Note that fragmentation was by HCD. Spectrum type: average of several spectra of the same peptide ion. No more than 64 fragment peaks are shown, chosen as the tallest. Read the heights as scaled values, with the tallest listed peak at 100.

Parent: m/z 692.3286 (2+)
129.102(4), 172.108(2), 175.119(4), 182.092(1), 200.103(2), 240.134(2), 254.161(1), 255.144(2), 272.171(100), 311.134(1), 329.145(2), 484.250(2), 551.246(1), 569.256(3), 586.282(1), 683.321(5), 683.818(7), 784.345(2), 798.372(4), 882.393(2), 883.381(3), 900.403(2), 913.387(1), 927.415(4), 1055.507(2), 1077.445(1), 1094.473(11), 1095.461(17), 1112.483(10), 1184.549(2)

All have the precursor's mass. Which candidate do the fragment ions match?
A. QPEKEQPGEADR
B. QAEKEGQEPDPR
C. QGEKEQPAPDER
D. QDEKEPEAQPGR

Answer: B (QAEKEGQEPDPR). Matched b and y ions by option: 2 for A, 12 for B, 1 for C and 2 for D.

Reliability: 99%
Peak assignments: a2 (172.108) | y1 (175.119) | b2-H2O (182.092) | b2 (200.103) | y2-H2O (254.161) | y2-NH3 (255.144) | y2 (272.171) | b3-H2O (311.134) | b3 (329.145) | y4 (484.250) | b5-NH3 (569.256) | b5 (586.282) | precursor-H2O^2+ (683.321) | precursor-NH3^2+ (683.818) | y7 (798.372) | b8-H2O (882.393) | b8-NH3 (883.381) | b8 (900.403) | y8 (927.415) | y9 (1055.507) | b10-H2O (1094.473) | b10-NH3 (1095.461) | b10 (1112.483) | y10 (1184.549)